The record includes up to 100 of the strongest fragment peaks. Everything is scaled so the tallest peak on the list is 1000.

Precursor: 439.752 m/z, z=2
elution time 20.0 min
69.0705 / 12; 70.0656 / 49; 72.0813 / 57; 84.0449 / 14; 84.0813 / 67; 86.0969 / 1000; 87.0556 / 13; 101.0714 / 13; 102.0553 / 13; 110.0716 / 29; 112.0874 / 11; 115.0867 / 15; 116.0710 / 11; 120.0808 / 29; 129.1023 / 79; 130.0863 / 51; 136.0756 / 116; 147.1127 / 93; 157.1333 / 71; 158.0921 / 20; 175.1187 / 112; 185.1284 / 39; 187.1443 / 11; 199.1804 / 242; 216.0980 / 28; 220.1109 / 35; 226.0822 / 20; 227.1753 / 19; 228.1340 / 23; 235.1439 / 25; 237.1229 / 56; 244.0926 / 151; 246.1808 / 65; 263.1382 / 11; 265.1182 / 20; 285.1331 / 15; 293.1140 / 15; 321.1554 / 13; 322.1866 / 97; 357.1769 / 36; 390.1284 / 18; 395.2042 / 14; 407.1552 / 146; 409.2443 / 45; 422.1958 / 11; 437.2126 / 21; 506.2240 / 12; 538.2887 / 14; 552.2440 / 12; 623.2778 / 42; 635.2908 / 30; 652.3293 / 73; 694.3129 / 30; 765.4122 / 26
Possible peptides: no confident match

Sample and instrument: The peptides come from proteins digested with trypsin. How were the spectra acquired? On Q Exactive HF, using HCD.